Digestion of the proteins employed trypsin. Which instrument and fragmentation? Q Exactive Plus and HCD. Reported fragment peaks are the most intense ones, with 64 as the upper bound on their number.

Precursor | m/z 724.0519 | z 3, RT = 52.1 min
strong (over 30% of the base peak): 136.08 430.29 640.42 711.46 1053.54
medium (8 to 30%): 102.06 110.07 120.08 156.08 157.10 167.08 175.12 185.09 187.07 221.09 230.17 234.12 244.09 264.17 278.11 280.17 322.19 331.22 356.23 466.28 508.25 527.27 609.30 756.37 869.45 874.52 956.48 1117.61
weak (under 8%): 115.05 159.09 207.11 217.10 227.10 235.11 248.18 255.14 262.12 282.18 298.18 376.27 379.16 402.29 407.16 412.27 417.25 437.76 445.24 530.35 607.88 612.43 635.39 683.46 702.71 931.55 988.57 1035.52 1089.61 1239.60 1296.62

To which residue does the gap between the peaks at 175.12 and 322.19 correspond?
It works out to 147.07, which fits phenylalanine (F) (residue mass 147.07).

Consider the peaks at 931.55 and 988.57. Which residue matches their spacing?
The residue mass of glycine (G) is 57.02, which matches the gap of 57.02.

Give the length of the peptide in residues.
Length: 18 residues.

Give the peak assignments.
175.12: y(1); 322.19: y(2); 508.25: y(4); 609.30: y(5); 756.37: y(6); 869.45: y(7); 956.48: y(8); 1053.54: y(9); 527.27: y(9)^2+; 1239.60: y(11); 1296.62: y(12); 331.22: b(1); 430.29: b(2); 640.42: b(4); 711.46: b(5); 874.52: b(6); 931.55: b(7); 988.57: b(8); 1117.61: b(9); 1035.52: y(9)-18; 412.27: b(2)-18; 402.29: a(2); 612.43: a(4); 683.46: a(5); 1089.61: a(9); 115.05: int(GG); 157.10: int(PS-28); 167.08: int(PS-18); 185.09: int(PS); 187.07: int(GE); 207.11: int(AY-28); 221.09: int(YG); 227.10: int(EP); 235.11: int(AY); 244.09: int(GGE); 278.11: int(YGG); 280.17: int(PSL-18); 282.18: int(PLA); 298.18: int(PSL); 407.16: int(YGGE); 445.24: int(PLAY); 102.06: Imm-E; 120.08: Imm-F; 136.08: Imm-Y; 230.17: whole tag

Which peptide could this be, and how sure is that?
1. [+229.1629]-TVPLAYGGEPSLFTGEFR: confident

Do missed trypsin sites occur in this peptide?
There are none.

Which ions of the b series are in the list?
b1, b2, b4, b5, b6, b7, b8 and b9.